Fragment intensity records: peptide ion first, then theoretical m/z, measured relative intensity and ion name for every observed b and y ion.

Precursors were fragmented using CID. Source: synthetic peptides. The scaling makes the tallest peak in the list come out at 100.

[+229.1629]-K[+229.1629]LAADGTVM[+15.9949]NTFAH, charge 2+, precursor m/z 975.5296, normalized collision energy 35
(374.182 3) y3;(475.230 3) y4;(558.345 3) b7++;(587.428 12) b1;(589.273 3) y5
(590.259 2) y11++;(607.879 3) b8++;(681.397 4) b9++;(682.319 5) y13++;(700.512 8) b2
(736.308 5) y6;(738.418 9) b10++;(771.549 9) b3;(788.942 18) b11++;(835.377 3) y7
(842.586 10) b4;(862.476 38) b12++;(897.995 85) b13++;(936.424 3) y8;(957.613 100) b5
(993.446 30) y9;(1014.635 1) b6;(1108.473 4) y10;(1115.682 7) b7;(1179.510 2) y11
(1214.751 17) b8;(1250.547 2) y12;(1361.786 5) b9;(1363.631 4) y13;(1475.829 4) b10
(1576.877 3) b11;(1723.945 5) b12;(1794.982 9) b13

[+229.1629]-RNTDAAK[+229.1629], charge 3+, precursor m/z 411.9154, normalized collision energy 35
(193.639 1) b1++;(224.160 1) y2++;(250.661 5) b2++;(259.679 1) y3++;(301.185 3) b3++
(358.698 100) b4++;(367.716 3) y5++;(376.276 26) y1;(386.271 8) b1;(394.217 21) b5++
(424.737 6) y6++;(429.735 6) b6++;(447.313 13) y2;(500.314 36) b2;(518.350 47) y3
(633.377 2) y4;(716.389 1) b4

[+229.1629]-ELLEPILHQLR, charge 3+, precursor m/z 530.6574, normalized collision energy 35
(175.119 2) y1;(277.164 13) y4++;(288.203 5) y2;(333.706 15) y5++;(359.213 2) b1
(390.248 2) y6++;(416.262 19) y3;(438.774 74) y7++;(472.297 12) b2;(503.296 1) y8++
(553.320 57) y4;(585.381 24) b3;(587.855 7) b8++;(651.885 6) b9++;(666.405 50) y5
(708.427 5) b10++;(714.424 100) b4;(779.489 7) y6;(811.476 1) b5;(876.541 16) y7
(924.560 19) b6;(1037.644 7) b7

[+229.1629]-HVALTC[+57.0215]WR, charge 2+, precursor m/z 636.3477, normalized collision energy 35
(311.642 1) y4++;(325.713 5) b4++;(361.198 6) y2;(367.229 67) b1;(368.184 6) y5++
(376.237 16) b5++;(453.237 1) y7++;(456.252 5) b6++;(466.298 46) b2;(521.229 11) y3
(537.335 38) b3;(549.292 5) b7++;(622.277 26) y4;(650.419 22) b4;(735.361 26) y5
(751.466 15) b5;(806.398 92) y6;(905.466 100) y7;(911.497 16) b6;(1097.576 10) b7

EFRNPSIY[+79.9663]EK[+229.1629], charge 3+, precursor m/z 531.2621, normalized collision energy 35
(217.113 2) b3++;(253.163 2) y2++;(274.135 2) b4++;(277.118 1) b2;(322.661 7) b5++
(366.177 19) b6++;(374.678 46) y3++;(376.276 100) y1;(422.719 19) b7++;(431.220 58) y4++
(433.219 11) b3;(474.736 11) y5++;(505.318 55) y2;(523.262 38) y6++;(544.234 11) b8++
(547.262 7) b4;(580.284 7) y7++;(608.755 10) b9++;(644.315 4) b5;(658.334 17) y8++
(731.347 17) b6;(731.868 8) y9++;(748.348 95) y3;(844.431 12) b7;(861.432 6) y4

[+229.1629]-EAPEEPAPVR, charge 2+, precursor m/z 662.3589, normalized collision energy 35
(359.213 30) b1;(371.240 4) y3;(430.250 33) b2;(442.277 1) y4;(527.303 3) b3
(539.330 100) y5;(656.345 19) b4;(668.373 8) y6;(785.388 69) b5;(797.415 2) y7
(882.441 2) b6;(894.468 36) y8;(953.478 21) b7;(965.505 22) y9;(1149.599 9) b9

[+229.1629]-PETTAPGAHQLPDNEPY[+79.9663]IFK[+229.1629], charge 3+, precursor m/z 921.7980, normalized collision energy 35
(327.223 1) b1;(376.276 9) y1;(440.233 1) y4++;(456.266 7) b2;(488.759 6) y5++
(523.344 7) y2;(546.288 19) b9++;(557.313 3) b3;(610.317 47) b10++;(636.428 4) y3
(658.361 17) b4;(666.859 52) b11++;(667.815 47) y8++;(715.385 2) b12++;(716.342 23) y9++
(729.398 26) b5;(772.884 44) y10++;(826.451 3) b6;(829.920 20) b14++;(836.913 5) y11++
(879.458 8) y4;(883.472 16) b7;(894.442 100) b15++;(905.442 11) y12++;(940.961 2) y13++
(954.509 19) b8;(969.472 3) y14++;(976.511 74) y5;(1017.998 14) y15++;(1053.517 1) y16++
(1064.483 3) b17++;(1091.568 11) b9;(1104.040 2) y17++;(1105.553 1) y6;(1121.025 2) b18++
(1154.564 7) y18++;(1194.559 4) b19++;(1219.086 3) y19++;(1219.596 24) y7;(1332.711 19) b11
(1334.623 11) y8;(1431.676 36) y9;(1544.791 4) b13

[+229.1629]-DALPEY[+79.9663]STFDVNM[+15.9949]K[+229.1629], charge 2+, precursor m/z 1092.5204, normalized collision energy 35
(345.197 27) b1;(376.276 10) y1;(416.234 39) b2;(523.311 4) y2;(529.318 100) b3
(626.371 1) b4;(637.354 10) y3;(736.422 32) y4;(755.414 12) b5;(828.365 5) y11++
(851.449 10) y5;(884.907 2) y12++;(920.425 4) y13++;(998.443 15) b6;(1099.566 2) y7
(1186.598 9) y8;(1333.591 4) b9;(1429.627 7) y9;(1448.618 38) b10;(1547.687 10) b11
(1558.670 8) y10;(1655.723 74) y11;(1661.730 5) b12;(1768.807 9) y12;(1808.765 3) b13
(1839.844 14) y13